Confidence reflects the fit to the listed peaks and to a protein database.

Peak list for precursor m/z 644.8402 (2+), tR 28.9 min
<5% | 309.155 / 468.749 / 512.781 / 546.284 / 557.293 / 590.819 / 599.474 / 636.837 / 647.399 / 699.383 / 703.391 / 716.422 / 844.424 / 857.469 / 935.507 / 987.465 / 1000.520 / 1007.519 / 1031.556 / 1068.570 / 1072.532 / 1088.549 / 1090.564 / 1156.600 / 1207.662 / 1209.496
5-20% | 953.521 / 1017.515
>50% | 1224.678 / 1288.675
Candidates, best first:
1. SLAPGM[+15.9949]ALGSGRR, probability 90%
Monoisotopic mass: 1287.6718 Da | Error: -4.6 ppm | Matched intensity: 55% | Backbone bonds with an ion: 3 of 12 | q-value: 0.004 | Taxon: Homo sapiens | Precursor neutral mass: 1287.666 Da | Residues the ladder does not order: S1-L2, P4-M6, A7-R13
Fragment assignments: [(699.383, "y7-NH3"), (716.422, "y7"), (953.521, "y10-CH4SO"), (1017.515, "y10"), (1088.549, "y11"), (1288.675, "p")]

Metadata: The sample was sourced from Homo sapiens. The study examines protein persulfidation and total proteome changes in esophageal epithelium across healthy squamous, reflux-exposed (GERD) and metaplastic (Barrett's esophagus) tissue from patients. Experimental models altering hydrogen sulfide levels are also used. Sample conditions: material: esophageal biopsy. Cleaved with trypsin. Mass spectrometer: timsTOF Pro 2.